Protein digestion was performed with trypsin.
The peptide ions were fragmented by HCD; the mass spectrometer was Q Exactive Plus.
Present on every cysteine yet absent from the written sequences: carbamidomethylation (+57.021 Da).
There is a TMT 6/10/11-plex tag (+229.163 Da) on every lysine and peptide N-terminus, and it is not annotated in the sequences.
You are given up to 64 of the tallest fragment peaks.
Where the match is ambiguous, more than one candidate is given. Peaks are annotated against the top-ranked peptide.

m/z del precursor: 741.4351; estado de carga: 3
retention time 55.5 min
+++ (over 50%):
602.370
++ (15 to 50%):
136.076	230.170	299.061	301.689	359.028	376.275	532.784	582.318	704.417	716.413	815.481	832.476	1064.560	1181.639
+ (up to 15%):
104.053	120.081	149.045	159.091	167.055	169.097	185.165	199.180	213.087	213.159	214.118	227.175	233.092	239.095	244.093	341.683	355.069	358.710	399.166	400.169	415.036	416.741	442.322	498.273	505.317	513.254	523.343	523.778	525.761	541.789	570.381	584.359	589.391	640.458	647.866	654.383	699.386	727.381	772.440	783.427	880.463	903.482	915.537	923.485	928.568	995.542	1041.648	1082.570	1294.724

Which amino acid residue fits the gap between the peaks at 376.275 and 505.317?
The distance between the peaks is 129.042, which fits the residue mass of glutamate (E), 129.043.

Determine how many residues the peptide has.
Number of residues: 15.

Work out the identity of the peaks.
376.275: y1+, 505.317: y2+, 602.370: y3+, 301.689: y3++, 716.413: y4+, 358.710: y4++, 815.481: y5+, 928.568: y6+, 1041.648: y7+, 442.322: b2+, 589.391: b3+, 704.417: b4+, 832.476: b5+, 995.542: b6+, 1082.570: b7+, 1181.639: b8+, 1294.724: b9+, 584.359: y3-H2O+, 699.386: y4-NH3+, 1064.560: b7-H2O+, 185.165: int. VI-CO, 199.180: int. II-CO, 213.159: int. VI, 214.118: int. VN, 227.175: int. II, 244.093: int. N[+0.9840]Q, 120.081: immonium F, 136.076: immonium Y, 230.170: intact tag

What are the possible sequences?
{"VLFN[+0.9840]QYSVIIVNPEK": "99%"}

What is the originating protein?
Tungsten ABC transporter substrate-binding protein (DQK91_04890, A0A6P1ZKL6), residues 219 to 233.

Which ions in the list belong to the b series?
b2, b3, b4, b5, b6, b7, b8 and b9.

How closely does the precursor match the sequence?
We calculate m/z 741.4327, so the error is +3.2 ppm.

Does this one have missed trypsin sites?
The peptide contains none.